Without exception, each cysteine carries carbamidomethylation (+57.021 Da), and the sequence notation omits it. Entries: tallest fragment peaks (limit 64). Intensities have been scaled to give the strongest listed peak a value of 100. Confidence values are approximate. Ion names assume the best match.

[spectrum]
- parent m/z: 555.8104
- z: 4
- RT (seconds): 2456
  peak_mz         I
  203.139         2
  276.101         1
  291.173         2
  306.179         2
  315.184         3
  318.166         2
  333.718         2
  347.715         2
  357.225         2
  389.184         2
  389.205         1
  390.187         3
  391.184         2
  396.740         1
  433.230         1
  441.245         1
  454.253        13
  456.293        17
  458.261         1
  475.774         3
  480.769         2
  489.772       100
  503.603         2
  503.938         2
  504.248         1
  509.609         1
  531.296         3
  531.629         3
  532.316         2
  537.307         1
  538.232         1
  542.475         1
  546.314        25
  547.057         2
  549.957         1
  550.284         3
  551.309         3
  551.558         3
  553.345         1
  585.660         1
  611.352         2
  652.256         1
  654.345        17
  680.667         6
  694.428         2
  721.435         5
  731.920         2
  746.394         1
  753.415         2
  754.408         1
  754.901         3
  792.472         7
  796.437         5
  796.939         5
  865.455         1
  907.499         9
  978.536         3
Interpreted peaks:
532.316,y5
315.184,y6(2+) +P
509.609,y14(3+)
291.173,b5(2+)
694.428,b6 +I
347.715,b6(2+)
731.920,b13(2+)
796.437,b14(2+) +E
531.296,b14(3+)
611.352,y6-H2O
306.179,y6-H2O(2+)
754.901,y14-H2O(2+)
357.225,a3
551.309,p-H2O(4+)
551.558,p-NH3(4+)
531.629,b14(3+) isotope
796.939,b14(2+) isotope
Match: VERVPIPVKESLDEPTAKVN [85%]; else another sequence or form [15%]
PTMs: none | Elemental formula: C98H166N26O32 | Theoretical neutral mass: 2219.2161 Da | Precursor mass error: -1.6 ppm | Explained intensity: 15% | Backbone bonds with an ion: 5 of 19 | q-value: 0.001 | Termini: one end was not made by the enzyme

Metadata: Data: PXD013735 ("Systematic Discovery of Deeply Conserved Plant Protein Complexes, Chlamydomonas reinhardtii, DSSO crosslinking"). Sample source (organism): Chlamydomonas reinhardtii. Cleaved with chymotrypsin. Tandem mass spectra were obtained on Orbitrap Fusion Lumos by means of CID fragmentation.